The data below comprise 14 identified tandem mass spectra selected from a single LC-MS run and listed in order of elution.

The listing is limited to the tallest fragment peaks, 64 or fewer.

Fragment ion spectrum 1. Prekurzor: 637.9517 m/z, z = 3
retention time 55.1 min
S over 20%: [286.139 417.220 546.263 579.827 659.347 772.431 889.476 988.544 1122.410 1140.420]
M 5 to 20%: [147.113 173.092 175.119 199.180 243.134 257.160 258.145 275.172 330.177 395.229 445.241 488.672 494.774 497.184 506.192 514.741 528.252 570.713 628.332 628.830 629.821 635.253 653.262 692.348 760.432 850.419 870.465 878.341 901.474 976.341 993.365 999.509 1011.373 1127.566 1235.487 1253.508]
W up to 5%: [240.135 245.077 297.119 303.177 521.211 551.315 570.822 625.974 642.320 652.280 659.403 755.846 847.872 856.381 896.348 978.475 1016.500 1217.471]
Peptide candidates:
#1 EANSHNQDDELIENQR - 99%
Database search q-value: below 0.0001
From protein: E3 ubiquitin-protein ligase hyd (hyd, P51592)
Fragment matches: 175.119 (y1+), 303.177 (y2+), 417.220 (y3+), 546.263 (y4+), 659.347 (y5+), 330.177 (y5++), 772.431 (y6+), 901.474 (y7+), 1016.500 (y8+), 755.846 (y12++), 856.381 (y14++), 653.262 (b6+), 896.348 (b8+), 1011.373 (b9+), 506.192 (b9++), 1140.420 (b10+), 570.713 (b10++), 1253.508 (b11+), 528.252 (y4-H2O+), 642.320 (y5-NH3+), 847.872 (y14-NH3++), 297.119 (b3-H2O+), 521.211 (b5-H2O+), 635.253 (b6-H2O+), 878.341 (b8-H2O+), 993.365 (b9-H2O+), 497.184 (b9-H2O++), 1122.410 (b10-H2O+), 1235.487 (b11-H2O+), 173.092 (a2+), 243.134 (internal EL), 245.077 (internal DE)
Likely also present: DGIVETRVEQK, 2+, precursor 637.34. Ions: 147.113 (y1+), 275.172 (y2+), 286.139 (b3+), 760.432 (y6+), 870.465 (b8+), 889.476 (y7+), 988.544 (y8+), 999.509 (b9+), 1127.566 (b10+)

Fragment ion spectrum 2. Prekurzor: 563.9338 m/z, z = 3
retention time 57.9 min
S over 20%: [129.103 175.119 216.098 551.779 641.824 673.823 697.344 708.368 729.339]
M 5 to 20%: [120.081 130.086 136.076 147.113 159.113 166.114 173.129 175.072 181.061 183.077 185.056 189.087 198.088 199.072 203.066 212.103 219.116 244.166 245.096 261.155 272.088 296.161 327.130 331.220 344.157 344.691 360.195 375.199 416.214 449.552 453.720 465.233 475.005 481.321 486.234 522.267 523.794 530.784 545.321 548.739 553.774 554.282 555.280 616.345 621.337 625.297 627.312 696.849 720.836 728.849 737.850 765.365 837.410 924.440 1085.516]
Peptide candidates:
#1 SQQPM[Oxidation]PTTDELDRR - 99%
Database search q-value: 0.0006
From protein: Formin-like protein (Frl, Q9VUC6)
Fragment matches: 175.119 (y1+), 331.220 (y2+), 166.114 (y2++), 344.691 (y5++), 551.779 (y9++), 625.297 (y10++), 673.823 (y11++), 449.552 (y11+++), 737.850 (y12++), 216.098 (b2+), 344.157 (b3+), 1085.516 (y9-NH3+), 641.824 (y11-CH4SO++), 728.849 (y12-H2O++), 729.339 (y12-NH3++), 198.088 (b2-H2O+), 199.072 (b2-NH3+), 327.130 (b3-NH3+)
Likely also present: DSSESVFGGNK, 2+, precursor 563.75. Ions: 147.113 (y1+), 203.066 (b2+), 261.155 (y2+), 375.199 (y4+), 522.267 (y5+), 621.337 (y6+), 708.368 (y7+), 837.410 (y8+), 924.440 (y9+)

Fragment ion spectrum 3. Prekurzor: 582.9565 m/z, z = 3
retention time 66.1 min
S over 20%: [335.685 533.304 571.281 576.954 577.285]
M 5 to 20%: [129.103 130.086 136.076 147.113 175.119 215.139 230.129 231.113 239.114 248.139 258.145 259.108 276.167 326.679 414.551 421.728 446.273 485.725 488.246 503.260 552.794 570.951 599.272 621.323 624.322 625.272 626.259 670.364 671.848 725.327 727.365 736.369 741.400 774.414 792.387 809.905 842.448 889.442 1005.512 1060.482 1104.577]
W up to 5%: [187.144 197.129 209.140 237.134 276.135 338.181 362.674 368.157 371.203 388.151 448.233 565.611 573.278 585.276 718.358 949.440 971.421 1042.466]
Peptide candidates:
#1 QFETHVYTAHSTVAR - 99%
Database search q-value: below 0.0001
Fragment matches: 175.119 (y1+), 446.273 (y4+), 533.304 (y5+), 670.364 (y6+), 335.685 (y6++), 741.400 (y7+), 371.203 (y7++), 842.448 (y8+), 421.728 (y8++), 1005.512 (y9+), 503.260 (y9++), 1104.577 (y10+), 552.794 (y10++), 621.323 (y11++), 671.848 (y12++), 448.233 (y12+++), 736.369 (y13++), 809.905 (y14++), 276.135 (b2+), 326.679 (y6-H2O++), 727.365 (y13-H2O++), 259.108 (b2-NH3+), 388.151 (b3-NH3+), 625.272 (b5-H2O+), 626.259 (b5-NH3+), 725.327 (b6-NH3+), 362.674 (b6-H2O++), 1060.482 (b9-NH3+), 599.272 (b10-NH3++), 248.139 (a2+), 576.954 (parent-H2O+++), 577.285 (parent-NH3+++), 209.140 (internal HV-CO), 237.134 (internal HV), 239.114 (internal TH), 338.181 (internal THV), 368.157 (internal ETH), 136.076 (imm Y)

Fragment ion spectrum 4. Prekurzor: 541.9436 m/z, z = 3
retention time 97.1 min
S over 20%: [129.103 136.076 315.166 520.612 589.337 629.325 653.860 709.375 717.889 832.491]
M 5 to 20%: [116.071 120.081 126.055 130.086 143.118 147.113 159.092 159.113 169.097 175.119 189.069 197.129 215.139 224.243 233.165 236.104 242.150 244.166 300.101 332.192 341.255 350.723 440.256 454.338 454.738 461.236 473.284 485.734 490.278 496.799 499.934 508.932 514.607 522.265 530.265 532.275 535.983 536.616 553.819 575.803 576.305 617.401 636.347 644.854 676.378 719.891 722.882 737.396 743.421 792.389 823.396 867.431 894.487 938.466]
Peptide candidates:
#1 AAVAEMIANDPSHVAK - 90%
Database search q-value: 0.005
Fragment matches: 147.113 (y1+), 159.113 (y3++), 867.431 (y8+), 938.466 (y9+), 242.150 (b3+), 129.103 (y1-H2O+), 130.086 (y1-NH3+)
Likely also present: KIVLYTNYPAEGQK, 3+, precursor 541.96. Ions: 332.192 (y3+), 341.255 (b3+), 454.338 (b4+), 461.236 (y4+), 532.275 (y5+), 617.401 (b5+), 629.325 (y6+), 792.389 (y7+), 832.491 (b7+)

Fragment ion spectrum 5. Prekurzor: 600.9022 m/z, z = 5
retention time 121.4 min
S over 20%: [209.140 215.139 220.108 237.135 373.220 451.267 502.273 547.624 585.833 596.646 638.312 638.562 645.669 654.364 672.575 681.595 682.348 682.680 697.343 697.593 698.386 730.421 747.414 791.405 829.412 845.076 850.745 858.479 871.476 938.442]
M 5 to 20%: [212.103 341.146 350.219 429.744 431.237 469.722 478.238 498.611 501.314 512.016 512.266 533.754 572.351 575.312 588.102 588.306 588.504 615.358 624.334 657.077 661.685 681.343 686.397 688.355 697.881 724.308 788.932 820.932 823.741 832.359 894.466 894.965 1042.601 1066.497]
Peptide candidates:
#1 TIVHPNEM[Oxidation]QFFM[Oxidation]VSHQAIQGTAKPTR - 99%
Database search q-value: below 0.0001
Fragment matches: 373.220 (y3+), 501.314 (y4+), 572.351 (y5+), 730.421 (y7+), 858.479 (y8+), 429.744 (y8++), 1042.601 (y10+), 585.833 (y11++), 654.364 (y12++), 697.881 (y13++), 747.414 (y14++), 498.611 (y14+++), 820.932 (y15++), 547.624 (y15+++), 894.466 (y16++), 596.646 (y16+++), 645.669 (y17+++), 688.355 (y18+++), 850.745 (y22+++), 215.139 (b2+), 451.267 (b4+), 791.405 (b7+), 938.442 (b8+), 469.722 (b8++), 1066.497 (b9+), 533.754 (b9++), 788.932 (y15-CH4SO++), 588.102 (parent-CH4SO^5), 209.140 (internal VH-CO), 212.103 (internal PN), 237.135 (internal VH), 341.146 (internal PNE), 350.219 (internal IVH), 588.306 (parent-CH4SO^5 M+1), 588.504 (parent-CH4SO^5 M+2), 698.386 (y13++ M+1), 894.965 (y16++ M+1)
Likely also present: SHYTASNAVNAALAAANR, 3+, precursor 601.30. Ions: 431.237 (y4+), 502.273 (y5+), 615.358 (y6+), 686.397 (y7+), 832.359 (b8+), 871.476 (y9+)

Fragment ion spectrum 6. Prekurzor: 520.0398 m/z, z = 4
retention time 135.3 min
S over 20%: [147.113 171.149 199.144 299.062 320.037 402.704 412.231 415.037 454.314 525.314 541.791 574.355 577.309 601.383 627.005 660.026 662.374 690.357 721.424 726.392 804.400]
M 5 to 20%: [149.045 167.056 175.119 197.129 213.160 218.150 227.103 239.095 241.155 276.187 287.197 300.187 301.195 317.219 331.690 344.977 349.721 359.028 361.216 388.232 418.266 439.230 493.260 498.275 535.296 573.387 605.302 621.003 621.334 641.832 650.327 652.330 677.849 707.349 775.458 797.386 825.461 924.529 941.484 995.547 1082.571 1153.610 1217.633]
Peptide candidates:
#1 VVVRFPPEASGYLHIGHAK - 99%
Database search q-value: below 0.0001
From protein: Bifunctional glutamate/proline--tRNA ligase (GluProRS, P28668)
Fragment matches: 147.113 (y1+), 218.150 (y2+), 412.231 (y4+), 525.314 (y5+), 662.374 (y6+), 331.690 (y6++), 775.458 (y7+), 388.232 (y7++), 995.547 (y9+), 498.275 (y9++), 1082.571 (y10+), 541.791 (y10++), 1153.610 (y11+), 577.309 (y11++), 641.832 (y12++), 690.357 (y13++), 627.005 (y17+++), 660.026 (y18+++), 199.144 (b2+), 454.314 (b4+), 601.383 (b5+), 301.195 (b5++), 349.721 (b6++), 924.529 (b8+), 171.149 (a2+), 573.387 (a5+), 227.103 (internal PE)

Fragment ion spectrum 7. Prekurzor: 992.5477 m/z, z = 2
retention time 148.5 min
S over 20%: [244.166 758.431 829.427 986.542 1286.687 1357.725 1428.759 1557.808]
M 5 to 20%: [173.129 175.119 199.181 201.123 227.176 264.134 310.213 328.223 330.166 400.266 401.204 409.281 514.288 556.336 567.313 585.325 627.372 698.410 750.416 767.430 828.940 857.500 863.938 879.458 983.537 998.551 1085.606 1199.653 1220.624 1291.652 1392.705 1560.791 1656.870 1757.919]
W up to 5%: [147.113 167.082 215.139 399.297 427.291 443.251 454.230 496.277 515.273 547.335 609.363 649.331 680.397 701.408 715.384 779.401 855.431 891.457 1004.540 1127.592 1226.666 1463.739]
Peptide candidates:
#1 IITVEAASNVEVPNFRPK - 99%
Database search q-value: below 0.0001
From protein: Unconventional myosin ID (Myo31DF, Q23978)
Fragment matches: 147.113 (y1+), 244.166 (y2+), 400.266 (y3+), 547.335 (y4+), 758.431 (y6+), 857.500 (y7+), 986.542 (y8+), 1085.606 (y9+), 1199.653 (y10+), 1286.687 (y11+), 1357.725 (y12+), 1428.759 (y13+), 1557.808 (y14+), 779.401 (y14++), 1656.870 (y15+), 828.940 (y15++), 1757.919 (y16+), 879.458 (y16++), 227.176 (b2+), 328.223 (b3+), 427.291 (b4+), 556.336 (b5+), 627.372 (b6+), 698.410 (b7+), 998.551 (b10+), 1127.592 (b11+), 1226.666 (b12+), 310.213 (b3-H2O+), 409.281 (b4-H2O+), 609.363 (b6-H2O+), 680.397 (b7-H2O+), 767.430 (b8-H2O+), 199.181 (a2+), 399.297 (a4+), 983.537 (parent-H2O++), 173.129 (internal TV-CO), 201.123 (internal TV), 215.139 (internal IT), 330.166 (internal TVE), 401.204 (internal TVEA), 443.251 (internal ITVE), 515.273 (internal PNFR)

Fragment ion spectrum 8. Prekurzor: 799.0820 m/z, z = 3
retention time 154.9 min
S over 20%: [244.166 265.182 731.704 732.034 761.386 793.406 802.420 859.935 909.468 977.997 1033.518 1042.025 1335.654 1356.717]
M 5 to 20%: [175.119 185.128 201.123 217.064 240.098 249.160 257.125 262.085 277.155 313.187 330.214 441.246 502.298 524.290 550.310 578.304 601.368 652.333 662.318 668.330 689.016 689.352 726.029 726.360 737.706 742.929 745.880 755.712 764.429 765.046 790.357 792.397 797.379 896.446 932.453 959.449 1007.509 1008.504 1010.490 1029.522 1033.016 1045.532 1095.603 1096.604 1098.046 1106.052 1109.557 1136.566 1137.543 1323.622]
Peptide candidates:
#1 LAQQHVDLQWEQFQDVVRR - 99%
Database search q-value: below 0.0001
From protein: Nuclear pore complex protein Nup214 (Nup214, Q9W1X4)
Fragment matches: 175.119 (y1+), 265.182 (y4++), 524.290 (y8++), 745.880 (y11++), 802.420 (y12++), 859.935 (y13++), 909.468 (y14++), 977.997 (y15++), 1042.025 (y16++), 1106.052 (y17++), 737.706 (y17+++), 761.386 (y18+++), 185.128 (b2+), 313.187 (b3+), 441.246 (b4+), 578.304 (b5+), 792.397 (b7+), 1033.016 (b17++), 1033.518 (y16-NH3++), 550.310 (a5+), 793.406 (parent-NH3+++), 257.125 (internal QQ)

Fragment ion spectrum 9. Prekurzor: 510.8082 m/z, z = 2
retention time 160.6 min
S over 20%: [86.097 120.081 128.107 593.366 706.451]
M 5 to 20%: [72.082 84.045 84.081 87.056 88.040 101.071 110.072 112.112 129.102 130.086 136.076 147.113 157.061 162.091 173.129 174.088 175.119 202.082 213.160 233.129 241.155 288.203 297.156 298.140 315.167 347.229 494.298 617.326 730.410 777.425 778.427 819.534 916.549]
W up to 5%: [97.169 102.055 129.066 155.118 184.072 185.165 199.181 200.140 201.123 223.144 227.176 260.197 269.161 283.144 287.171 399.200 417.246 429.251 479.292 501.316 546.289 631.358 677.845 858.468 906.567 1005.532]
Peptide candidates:
#1 NSLIVFSIK - 99%
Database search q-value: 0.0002
From protein: Protein unc-13 homolog 4B (stac, Q9VBY8)
Fragment matches: 147.113 (y1+), 260.197 (y2+), 347.229 (y3+), 494.298 (y4+), 593.366 (y5+), 706.451 (y6+), 819.534 (y7+), 906.567 (y8+), 202.082 (b2+), 315.167 (b3+), 129.102 (y1-H2O+), 130.086 (y1-NH3+), 184.072 (b2-H2O+), 297.156 (b3-H2O+), 298.140 (b3-NH3+), 87.056 (a1+), 174.088 (a2+), 287.171 (a3+), 173.129 (internal SL-CO), 185.165 (internal IV-CO), 199.181 (internal LI-CO), 201.123 (internal SL), 213.160 (internal IV), 227.176 (internal LI), 72.082 (imm V), 84.081 (imm K-NH3), 86.097 (imm L/I), 120.081 (imm F)

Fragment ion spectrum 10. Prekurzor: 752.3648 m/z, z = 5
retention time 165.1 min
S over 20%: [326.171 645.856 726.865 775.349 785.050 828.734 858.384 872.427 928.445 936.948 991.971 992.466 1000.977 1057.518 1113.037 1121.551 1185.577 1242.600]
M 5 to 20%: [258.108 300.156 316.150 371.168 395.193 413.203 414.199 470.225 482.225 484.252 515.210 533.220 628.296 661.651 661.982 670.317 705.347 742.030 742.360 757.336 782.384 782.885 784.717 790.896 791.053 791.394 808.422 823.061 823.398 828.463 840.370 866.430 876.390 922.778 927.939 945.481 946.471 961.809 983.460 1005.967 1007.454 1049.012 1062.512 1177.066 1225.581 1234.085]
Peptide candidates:
#1 ELTSSQETVDALNQQIQEYQGLEHAHKEEQFK - 90%
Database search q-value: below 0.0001
From protein: Protein lava lamp (lva, Q8MSS1)
Fragment matches: 808.422 (y6+), 945.481 (y7+), 726.865 (y12++), 790.896 (y13++), 872.427 (y14++), 936.948 (y15++), 1000.977 (y16++), 1057.518 (y17++), 705.347 (y17+++), 1121.551 (y18++), 1185.577 (y19++), 1242.600 (y20++), 828.734 (y20+++), 866.430 (y21+++), 928.445 (y23+++), 775.349 (b7+), 876.390 (b8+), 791.394 (y6-NH3+), 782.384 (y13-NH3++), 927.939 (y15-H2O++), 991.971 (y16-H2O++), 992.466 (y16-NH3++), 1049.012 (y17-NH3++), 1113.037 (y18-NH3++), 1177.066 (y19-NH3++), 1234.085 (y20-NH3++), 326.171 (b3-H2O+), 413.203 (b4-H2O+), 628.296 (b6-H2O+), 757.336 (b7-H2O+), 858.384 (b8-H2O+), 258.108 (internal QE), 300.156 (internal DAL), 316.150 (internal TVD), 371.168 (internal NQQ), 414.199 (internal DALN), 484.252 (internal LNQQ), 782.885 (y13-NH3++ M+1)

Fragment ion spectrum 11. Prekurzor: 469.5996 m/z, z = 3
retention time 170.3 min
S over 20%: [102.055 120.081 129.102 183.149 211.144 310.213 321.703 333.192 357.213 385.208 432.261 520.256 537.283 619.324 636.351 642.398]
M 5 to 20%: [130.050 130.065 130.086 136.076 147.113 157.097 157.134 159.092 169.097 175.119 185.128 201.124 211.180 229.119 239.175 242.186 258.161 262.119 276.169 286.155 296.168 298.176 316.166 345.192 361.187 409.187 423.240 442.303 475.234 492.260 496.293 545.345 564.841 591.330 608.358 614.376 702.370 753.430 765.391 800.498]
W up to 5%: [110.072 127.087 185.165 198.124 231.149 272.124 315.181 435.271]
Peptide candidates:
#1 KFFNVEPLVWK - 99%
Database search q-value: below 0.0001
From protein: Nuclear pore complex protein Nup98-Nup96 (Nup98-96, Q9VCH5)
Fragment matches: 147.113 (y1+), 333.192 (y2+), 432.261 (y3+), 545.345 (y4+), 642.398 (y5+), 321.703 (y5++), 276.169 (b2+), 423.240 (b3+), 537.283 (b4+), 636.351 (b5+), 765.391 (b6+), 129.102 (y1-H2O+), 130.086 (y1-NH3+), 315.181 (y2-H2O+), 316.166 (y2-NH3+), 753.430 (y6-H2O+), 258.161 (b2-H2O+), 520.256 (b4-NH3+), 619.324 (b5-NH3+), 608.358 (a5+), 183.149 (internal PL-CO), 201.124 (internal VE-CO), 211.144 (internal PL), 229.119 (internal VE), 262.119 (internal FN), 286.155 (internal VW), 310.213 (internal PLV), 361.187 (internal FNV), 409.187 (internal FFN), 496.293 (internal PLVW), 102.055 (imm E), 120.081 (imm F), 159.092 (imm W)

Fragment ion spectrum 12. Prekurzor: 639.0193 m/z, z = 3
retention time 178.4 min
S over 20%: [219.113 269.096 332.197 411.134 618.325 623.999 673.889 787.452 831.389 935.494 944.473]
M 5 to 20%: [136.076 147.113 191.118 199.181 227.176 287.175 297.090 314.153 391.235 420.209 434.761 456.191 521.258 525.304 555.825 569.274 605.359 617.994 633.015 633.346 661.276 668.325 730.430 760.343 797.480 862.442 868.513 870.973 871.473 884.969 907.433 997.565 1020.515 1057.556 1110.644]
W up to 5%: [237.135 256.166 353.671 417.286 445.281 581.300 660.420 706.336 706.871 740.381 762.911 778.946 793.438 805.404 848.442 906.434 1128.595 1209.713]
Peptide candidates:
#1 C[Nethylmaleimide]LNLHVLEAHRLPFK - 99%
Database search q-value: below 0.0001
From protein: GH13542p (vap, Q8IR23)
Fragment matches: 147.113 (y1+), 391.235 (y3+), 660.420 (y5+), 797.480 (y6+), 868.513 (y7+), 434.761 (y7++), 997.565 (y8+), 1110.644 (y9+), 555.825 (y9++), 1209.713 (y10+), 605.359 (y10++), 673.889 (y11++), 730.430 (y12++), 787.452 (y13++), 525.304 (y13+++), 456.191 (b3+), 569.274 (b4+), 706.336 (b5+), 353.671 (b5++), 805.404 (b6+), 762.911 (b12++), 884.969 (b14++), 778.946 (y13-NH3++), 314.153 (a2+), 633.015 (parent-H2O+++), 633.346 (parent-NH3+++)

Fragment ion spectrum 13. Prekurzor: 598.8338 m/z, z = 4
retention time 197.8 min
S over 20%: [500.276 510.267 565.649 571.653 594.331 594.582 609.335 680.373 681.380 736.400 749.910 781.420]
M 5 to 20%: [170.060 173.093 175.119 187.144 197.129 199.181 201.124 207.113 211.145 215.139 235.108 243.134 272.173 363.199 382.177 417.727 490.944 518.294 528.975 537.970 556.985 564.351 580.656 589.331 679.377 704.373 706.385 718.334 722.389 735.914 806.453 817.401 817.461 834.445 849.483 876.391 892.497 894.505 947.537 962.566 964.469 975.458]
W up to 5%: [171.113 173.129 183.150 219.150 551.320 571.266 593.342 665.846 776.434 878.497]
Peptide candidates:
#1 RPLPEELQRLEHLTAVFTSR - 99%
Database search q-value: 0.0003
From protein: Rabconnectin-3B, isoform A (Rbcn-3B, Q9W543)
Fragment matches: 175.119 (y1+), 363.199 (y3+), 510.267 (y4+), 609.335 (y5+), 680.373 (y6+), 781.420 (y7+), 894.505 (y8+), 593.342 (b5+), 722.389 (b6+), 681.380 (b11++), 749.910 (b12++), 500.276 (b12+++), 806.453 (b13++), 537.970 (b13+++), 571.653 (b14+++), 892.497 (b15++), 704.373 (b6-H2O+), 817.461 (b7-H2O+), 594.331 (parent-H2O++++), 594.582 (parent-NH3++++), 171.113 (internal AV), 173.093 (internal TA), 183.150 (internal PL-CO), 187.144 (internal LT-CO), 197.129 (internal LT-H2O), 211.145 (internal PL), 215.139 (internal LT), 243.134 (internal EL)
Likely also present: IRYSSVQLLGDLLYR, 3+, precursor 599.34. Ions: 564.351 (y4+), 679.377 (y5+), 706.385 (b6+), 736.400 (y6+), 834.445 (b7+), 849.483 (y7+), 947.537 (b8+), 962.566 (y8+)

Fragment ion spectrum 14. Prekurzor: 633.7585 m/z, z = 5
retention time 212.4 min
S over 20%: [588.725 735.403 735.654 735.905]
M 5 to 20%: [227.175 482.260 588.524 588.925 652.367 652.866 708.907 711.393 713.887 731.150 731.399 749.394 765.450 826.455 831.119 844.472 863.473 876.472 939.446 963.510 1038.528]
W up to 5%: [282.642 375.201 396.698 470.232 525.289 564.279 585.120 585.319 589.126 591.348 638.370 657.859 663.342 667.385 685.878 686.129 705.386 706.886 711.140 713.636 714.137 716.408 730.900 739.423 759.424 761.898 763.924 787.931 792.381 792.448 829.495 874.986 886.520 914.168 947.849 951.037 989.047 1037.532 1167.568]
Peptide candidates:
#1 LLPTLHDVEFVENKLLLQVHSTINHVR - 99%
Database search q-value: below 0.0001
From protein: Ubiquitin-protein ligase E3C (Dmel\CG3356, Q9W196)
Fragment matches: 525.289 (y4+), 638.370 (y5+), 739.423 (y6+), 826.455 (y7+), 963.510 (y8+), 482.260 (y8++), 652.367 (y11++), 708.907 (y12++), 765.450 (y13++), 829.495 (y14++), 886.520 (y15++), 591.348 (y15+++), 951.037 (y16++), 667.385 (y17+++), 716.408 (y18+++), 759.424 (y19+++), 792.448 (y20+++), 876.472 (y22+++), 914.168 (y23+++), 947.849 (y24+++), 588.524 (y25^5), 227.175 (b2+), 874.986 (b15++), 564.279 (internal PTLHD), 663.342 (internal PTLHDV), 588.725 (y25^5 M+1), 588.925 (y25^5 M+2), 589.126 (y25^5 M+3), 652.866 (y11++ M+1)

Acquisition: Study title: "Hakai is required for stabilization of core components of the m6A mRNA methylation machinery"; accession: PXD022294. The sample was prepared from Drosophila melanogaster. Experimental condition: strain: S2R+; material: cells; genotype: control knockdown (lacZ dsRNA). Proteolytic enzyme: trypsin. The measurements used Q Exactive Plus as the mass spectrometer and HCD for fragmentation.